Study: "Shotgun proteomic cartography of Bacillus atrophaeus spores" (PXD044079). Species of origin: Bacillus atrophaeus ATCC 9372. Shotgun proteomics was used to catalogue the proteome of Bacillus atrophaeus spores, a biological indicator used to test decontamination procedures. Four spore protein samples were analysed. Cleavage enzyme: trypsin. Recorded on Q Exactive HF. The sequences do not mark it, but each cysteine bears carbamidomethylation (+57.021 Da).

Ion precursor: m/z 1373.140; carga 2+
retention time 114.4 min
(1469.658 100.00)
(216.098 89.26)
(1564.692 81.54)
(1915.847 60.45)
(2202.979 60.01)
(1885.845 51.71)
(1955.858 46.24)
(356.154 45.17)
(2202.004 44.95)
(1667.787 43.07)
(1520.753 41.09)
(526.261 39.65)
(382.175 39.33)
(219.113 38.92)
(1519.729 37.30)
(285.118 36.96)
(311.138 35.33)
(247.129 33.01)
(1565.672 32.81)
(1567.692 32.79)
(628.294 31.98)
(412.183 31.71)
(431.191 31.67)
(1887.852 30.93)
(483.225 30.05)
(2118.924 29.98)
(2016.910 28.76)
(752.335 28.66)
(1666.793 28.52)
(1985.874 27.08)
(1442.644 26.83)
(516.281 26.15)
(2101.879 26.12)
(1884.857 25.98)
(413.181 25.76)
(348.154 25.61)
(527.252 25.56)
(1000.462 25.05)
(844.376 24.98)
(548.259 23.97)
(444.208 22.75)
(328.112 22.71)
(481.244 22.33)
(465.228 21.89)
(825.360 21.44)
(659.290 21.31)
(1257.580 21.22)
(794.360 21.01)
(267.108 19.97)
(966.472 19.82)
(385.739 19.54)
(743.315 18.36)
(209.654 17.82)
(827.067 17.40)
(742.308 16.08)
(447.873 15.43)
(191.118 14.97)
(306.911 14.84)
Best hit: NTSAGIDTTSMFSRPSYVTTYFAVE (0.99)
Theoretical neutral mass: 2744.2640 Da
Matched intensity: 58%
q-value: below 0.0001
Order not shown by the fragments: N1-T2, S3-G5, S10-M11, S13-R14, P15-V18, F22-A23, V24-E25
Peak identities:
(1469.658 100.00) <b14>
(216.098 89.26) <b2>
(1564.692 81.54) <?>
(1915.847 60.45) <b18>
(2202.979 60.01) <?>
(1885.845 51.71) <y16 M+1>
(1955.858 46.24) <?>
(356.154 45.17) <b4-H2O>
(2202.004 44.95) <y19>
(1667.787 43.07) <y14 M+1>
(1520.753 41.09) <?>
(526.261 39.65) <b6-H2O>
(382.175 39.33) <int(YFA)>
(219.113 38.92) <int(FA)>
(1519.729 37.30) <y13>
(285.118 36.96) <b3-H2O>
(311.138 35.33) <int(YF)>
(247.129 33.01) <y2>
(1565.672 32.81) <?>
(1567.692 32.79) <?>
(628.294 31.98) <y5>
(412.183 31.71) <int(TYF)>
(431.191 31.67) <b5>
(1887.852 30.93) <?>
(483.225 30.05) <?>
(2118.924 29.98) <?>
(2016.910 28.76) <b19>
(752.335 28.66) <?>
(1666.793 28.52) <y14>
(1985.874 27.08) <y17>
(1442.644 26.83) <?>
(516.281 26.15) <?>
(2101.879 26.12) <?>
(1884.857 25.98) <y16>
(413.181 25.76) <b5-H2O>
(348.154 25.61) <int(PSY)>
(527.252 25.56) <b6-NH3>
(1000.462 25.05) <b19-NH3^2>
(844.376 24.98) <b9-NH3>
(548.259 23.97) <?>
(444.208 22.75) <?>
(328.112 22.71) <?>
(481.244 22.33) <?>
(465.228 21.89) <y4>
(825.360 21.44) <?>
(659.290 21.31) <b7>
(1257.580 21.22) <?>
(794.360 21.01) <?>
(267.108 19.97) <?>
(966.472 19.82) <?>
(385.739 19.54) <?>
(743.315 18.36) <b8-NH3>
(209.654 17.82) <?>
(827.067 17.40) <?>
(742.308 16.08) <?>
(447.873 15.43) <?>
(191.118 14.97) <int(FA-CO)>
(306.911 14.84) <?>